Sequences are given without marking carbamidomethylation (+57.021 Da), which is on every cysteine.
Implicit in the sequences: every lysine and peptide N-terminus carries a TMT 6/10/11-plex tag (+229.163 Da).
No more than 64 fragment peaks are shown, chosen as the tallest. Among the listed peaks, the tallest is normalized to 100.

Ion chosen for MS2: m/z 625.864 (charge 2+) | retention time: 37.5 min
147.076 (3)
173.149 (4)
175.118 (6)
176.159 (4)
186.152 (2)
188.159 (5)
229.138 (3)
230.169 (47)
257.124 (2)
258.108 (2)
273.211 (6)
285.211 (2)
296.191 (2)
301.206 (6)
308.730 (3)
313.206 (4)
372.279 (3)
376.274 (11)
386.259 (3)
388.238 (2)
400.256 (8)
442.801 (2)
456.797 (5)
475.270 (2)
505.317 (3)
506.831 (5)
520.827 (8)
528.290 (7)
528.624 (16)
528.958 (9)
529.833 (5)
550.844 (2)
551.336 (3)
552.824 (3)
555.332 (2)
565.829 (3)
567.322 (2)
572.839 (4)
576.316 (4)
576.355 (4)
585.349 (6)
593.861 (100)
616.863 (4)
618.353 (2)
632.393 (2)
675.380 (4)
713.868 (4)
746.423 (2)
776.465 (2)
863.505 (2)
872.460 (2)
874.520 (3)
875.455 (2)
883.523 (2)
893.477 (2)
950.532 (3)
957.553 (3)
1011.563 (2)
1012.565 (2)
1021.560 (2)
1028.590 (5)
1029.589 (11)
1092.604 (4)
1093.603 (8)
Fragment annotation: 230.169 cleaved tag, 376.274 y1, 301.206 b1, 273.211 a1, 576.355 y3, 675.380 b5, 576.316 b4, 616.863 prec-H2O^2, 505.317 y2, 950.532 y7, 388.238 b2, 746.423 b6, 475.270 b3, 776.465 y5, 863.505 y6
Peptide: ASSTVAEK 90%
Mods: only the fixed ones; Molecular formula: C48[13C]8H97N11[15N]2O18; Theoretical neutral mass: 1249.7284 Da; Intensity explained: 26%; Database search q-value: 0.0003; Organism: Mus musculus; Order not shown by the fragments: none

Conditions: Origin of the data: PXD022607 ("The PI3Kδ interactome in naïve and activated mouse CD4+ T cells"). The sample originates from Mus musculus. Affinity purification of biotin-tagged PI3K p110δ from primary mouse CD4+ T cells, compared with control purifications from BirA-only mice, identifies the p110δ interactome. Purifications from unstimulated and TCR-stimulated cells were compared, and the interactome of naïve CD4+ T cells was compared with that of IL-2-expanded T cell blasts. Three independent experiments were TMT10plex-labelled and pooled. Sample details: material: CD4+ T cell blasts; extract: streptavidin affinity purification; mixed: p110δ-AviTag vs control pull-down, unstimulated vs TCR-stimulated. Cleaved with trypsin. The measurements used Q Exactive Plus as the mass spectrometer and HCD for fragmentation.